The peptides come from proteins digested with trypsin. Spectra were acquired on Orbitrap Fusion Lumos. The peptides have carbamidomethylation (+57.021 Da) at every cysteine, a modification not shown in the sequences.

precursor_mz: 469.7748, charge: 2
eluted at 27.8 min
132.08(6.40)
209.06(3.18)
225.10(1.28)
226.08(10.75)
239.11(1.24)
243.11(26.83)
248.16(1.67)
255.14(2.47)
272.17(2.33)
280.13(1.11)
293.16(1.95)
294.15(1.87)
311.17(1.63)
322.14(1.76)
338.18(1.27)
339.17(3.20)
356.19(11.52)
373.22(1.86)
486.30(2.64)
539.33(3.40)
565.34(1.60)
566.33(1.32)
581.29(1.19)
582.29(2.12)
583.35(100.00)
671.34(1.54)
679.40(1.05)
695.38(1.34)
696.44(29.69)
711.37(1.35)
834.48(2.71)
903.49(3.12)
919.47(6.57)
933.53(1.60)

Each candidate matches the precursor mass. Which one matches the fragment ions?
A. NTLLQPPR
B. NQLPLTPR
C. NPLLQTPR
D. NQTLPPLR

NQLPLTPR, option B. b and y ions matched: 1 for A, 8 for B, 3 for C and 2 for D.

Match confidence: firm
Identified fragments:
225.10 → b(2)-H2O
226.08 → b(2)-NH3
243.11 → b(2)
255.14 → y(2)-NH3
272.17 → y(2)
338.18 → b(3)-H2O
339.17 → b(3)-NH3
356.19 → b(3)
373.22 → y(3)
486.30 → y(4)
565.34 → y(5)-H2O
566.33 → b(5)
583.35 → y(5)
696.44 → y(6)